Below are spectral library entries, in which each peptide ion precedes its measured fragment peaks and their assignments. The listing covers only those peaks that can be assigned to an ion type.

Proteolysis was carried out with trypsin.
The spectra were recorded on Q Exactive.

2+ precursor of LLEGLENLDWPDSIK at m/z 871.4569
(102.056,6.43%) "imm E"
(130.087,4.92%) "y1-NH3"
(147.113,17.00%) "y1"
(187.072,12.92%) "internal-EG"
(199.181,100.00%) "a2"
(201.122,8.54%) "internal-SI"
(213.086,7.65%) "internal-PD"
(227.175,39.67%) "b2"
(243.134,12.67%) "internal-LE"
(260.198,5.97%) "y2"
(282.107,6.90%) "internal-PDS-H2O"
(300.120,13.24%) "internal-PDS"
(300.155,31.81%) "internal-LEG"
(347.230,17.00%) "y3"
(413.242,10.78%) "b4"
(462.256,7.75%) "y4"
(559.311,97.61%) "y5"
(745.385,40.53%) "y6"
(860.408,13.18%) "y7"
(1087.540,10.69%) "y9"
ID confidence: 99%